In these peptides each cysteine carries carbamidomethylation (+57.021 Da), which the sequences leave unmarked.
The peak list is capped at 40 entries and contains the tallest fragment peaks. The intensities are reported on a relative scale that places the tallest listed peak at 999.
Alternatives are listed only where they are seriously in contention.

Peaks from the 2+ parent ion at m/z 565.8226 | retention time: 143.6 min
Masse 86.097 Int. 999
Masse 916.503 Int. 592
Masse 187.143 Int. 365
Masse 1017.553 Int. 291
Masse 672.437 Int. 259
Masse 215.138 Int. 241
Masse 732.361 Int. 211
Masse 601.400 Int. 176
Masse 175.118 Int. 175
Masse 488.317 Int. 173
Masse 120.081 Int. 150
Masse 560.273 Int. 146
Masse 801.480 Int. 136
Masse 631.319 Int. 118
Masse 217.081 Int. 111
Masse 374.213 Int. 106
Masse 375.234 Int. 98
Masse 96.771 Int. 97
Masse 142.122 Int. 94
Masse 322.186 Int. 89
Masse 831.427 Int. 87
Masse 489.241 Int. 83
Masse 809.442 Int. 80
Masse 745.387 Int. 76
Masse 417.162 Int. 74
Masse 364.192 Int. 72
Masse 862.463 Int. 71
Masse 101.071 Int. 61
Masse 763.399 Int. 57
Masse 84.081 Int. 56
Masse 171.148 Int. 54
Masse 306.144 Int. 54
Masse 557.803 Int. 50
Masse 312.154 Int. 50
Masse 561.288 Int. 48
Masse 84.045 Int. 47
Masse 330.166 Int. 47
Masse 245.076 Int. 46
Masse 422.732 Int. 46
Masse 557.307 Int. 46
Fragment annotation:
175.118	y(1)
375.234	y(3)
488.317	y(4)
601.400	y(5)
672.437	y(6)
801.480	y(7)
916.503	y(8)
1017.553	y(9)
215.138	b(2)
330.166	b(3)
312.154	b(3)-H2O
187.143	a(2)
557.307	prec-NH3++
217.081	int. TD
245.076	int. DE
417.162	int. TDEA
84.045	Imm-E-H2O
86.097	Imm-L/I
Assignment: ITDEALLTVR
Match confidence: very strong
PTMs: none; Molecular formula: C49H87N13O17; Monoisotopic mass: 1129.6343 Da; Precursor error: -3.2 ppm; Matched intensity: 67%; Backbone bonds with an ion: 8 of 9
Another precursor seems to contribute: M(ox)KSVVTTVVTAADAAGR (3+, m/z 564.97): y(4) 374.213, y(5) 489.241, y(6) 560.273, y(8) 732.361, b(7) 763.399, y(9) 831.427, b(8) 862.463

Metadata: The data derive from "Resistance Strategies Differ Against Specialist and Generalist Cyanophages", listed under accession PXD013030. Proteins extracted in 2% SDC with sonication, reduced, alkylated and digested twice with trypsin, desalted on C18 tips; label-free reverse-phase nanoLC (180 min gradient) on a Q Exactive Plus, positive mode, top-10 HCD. Recorded for this sample: organism: Synechococcus; treatment: cyanophage infection. Digested with trypsin. Spectra were acquired by HCD fragmentation.